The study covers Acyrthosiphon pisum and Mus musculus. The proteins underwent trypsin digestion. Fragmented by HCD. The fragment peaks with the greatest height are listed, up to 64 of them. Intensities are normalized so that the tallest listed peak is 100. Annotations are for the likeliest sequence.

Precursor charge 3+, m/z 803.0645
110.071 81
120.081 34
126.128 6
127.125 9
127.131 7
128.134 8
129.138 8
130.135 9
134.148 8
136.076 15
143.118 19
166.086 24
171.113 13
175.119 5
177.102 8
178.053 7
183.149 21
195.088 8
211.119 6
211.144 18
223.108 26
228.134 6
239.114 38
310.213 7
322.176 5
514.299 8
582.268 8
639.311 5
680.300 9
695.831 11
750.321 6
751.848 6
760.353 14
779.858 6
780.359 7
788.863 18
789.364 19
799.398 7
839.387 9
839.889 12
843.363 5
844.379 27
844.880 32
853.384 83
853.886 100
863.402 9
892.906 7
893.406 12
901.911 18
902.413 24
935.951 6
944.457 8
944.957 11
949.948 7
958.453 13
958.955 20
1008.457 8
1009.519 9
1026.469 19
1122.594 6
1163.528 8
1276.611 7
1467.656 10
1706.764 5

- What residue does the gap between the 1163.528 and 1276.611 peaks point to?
  The residue mass of leucine or isoleucine (L/I) is 113.084, which matches the gap of 113.083.

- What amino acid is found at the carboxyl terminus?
  The residue is phenylalanine (F).

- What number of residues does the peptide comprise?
  22 residues.

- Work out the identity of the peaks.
  110.071 is imm H, 120.081 is imm F, 136.076 is imm Y, 143.118 is VA-CO internal, 166.086 is y1, 171.113 is VA internal, 183.149 is PL-CO internal, 211.119 is a2, 211.144 is PL internal, 223.108 is y2, 228.134 is LN internal, 239.114 is b2, 310.213 is PLV internal, 322.176 is y3, 582.268 is b10²⁺, 695.831 is b12²⁺, 750.321 is b7, 760.353 is b13²⁺, 779.858 is b14-H2O²⁺, 780.359 is b14-H2O²⁺ isotope, 788.863 is b14²⁺, 789.364 is b14²⁺ isotope, 844.379 is b15-H2O²⁺, 844.880 is b15-H2O²⁺ isotope, 853.384 is b15²⁺, 853.886 is b15²⁺ isotope, 863.402 is b8, 892.906 is b16-H2O²⁺, 893.406 is b16-NH3²⁺, 901.911 is b16²⁺, 902.413 is b16²⁺ isotope, 949.948 is b17-NH3²⁺, 958.453 is b17²⁺, 958.955 is b17²⁺ isotope, 1008.457 is b9-H2O, 1026.469 is b9, 1163.528 is b10, 1276.611 is b11

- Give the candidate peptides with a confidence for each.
  HTYGGSFLYHLNEGEPLVAVGF
Confidence: confident, 99%